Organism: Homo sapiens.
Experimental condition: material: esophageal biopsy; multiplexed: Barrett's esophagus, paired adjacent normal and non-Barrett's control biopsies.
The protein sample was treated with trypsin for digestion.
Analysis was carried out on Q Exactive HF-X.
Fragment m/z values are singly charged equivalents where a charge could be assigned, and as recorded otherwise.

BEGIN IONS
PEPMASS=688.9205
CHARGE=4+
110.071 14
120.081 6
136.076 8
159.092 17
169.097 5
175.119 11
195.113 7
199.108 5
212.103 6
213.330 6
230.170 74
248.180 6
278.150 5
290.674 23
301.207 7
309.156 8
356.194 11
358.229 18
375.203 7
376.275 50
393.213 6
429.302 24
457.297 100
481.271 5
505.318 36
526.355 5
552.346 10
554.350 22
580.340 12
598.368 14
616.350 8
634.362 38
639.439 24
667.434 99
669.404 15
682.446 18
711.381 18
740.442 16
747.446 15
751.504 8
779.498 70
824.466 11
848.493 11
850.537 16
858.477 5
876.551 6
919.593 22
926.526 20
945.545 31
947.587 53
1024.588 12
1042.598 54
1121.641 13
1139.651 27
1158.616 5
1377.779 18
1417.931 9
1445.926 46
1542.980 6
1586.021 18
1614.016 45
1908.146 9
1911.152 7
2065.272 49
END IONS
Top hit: (tmt)-AGVPLPPNLK(tmt)PAPPPTIEEK(tmt)
Match probability: 0.99
Could also be: none in contention
PTMs: a TMT 6/10/11-plex tag on the N-terminus, a TMT 6/10/11-plex tag on K10 and a TMT 6/10/11-plex tag on K20
Elemental formula: C120[13C]12H217N26[15N]3O33
Calculated mass: 2751.6507 Da
Precursor mass error: +0.8 ppm
Cleavages seen: 15 of 19
Protein: Protein SON (SON, P18583)
Protein's organism: Homo sapiens
Order taken from the database: P6-K10
Peak annotations: y1 = 376.275, y2 = 505.318, y3 = 634.362, y4 = 747.446, y5 = 848.493, y6 = 945.545, y7 = 1042.598, y8 = 1139.651, b1 = 301.207, b2 = 358.229, b3 = 457.297, b4 = 554.350, b5 = 667.434, b10 = 1445.926, b11 = 1542.980, b12 = 1614.016, y3-H2O = 616.350, y7-H2O = 1024.588, y8-H2O = 1121.641, a3 = 429.302, a4 = 526.355, a5 = 639.439, a10 = 1417.931, a12 = 1586.021, int. PA = 169.097, int. PP = 195.113, int. PT = 199.108, int. PN = 212.103, int. PPN = 309.156, int. PPPT = 393.213, int. PNLK(tmt) = 682.446, int. PPNLK(tmt) = 779.498, int. PNLK(tmt)PA = 850.537, int. PPNLK(tmt)P = 876.551, tag ion = 230.170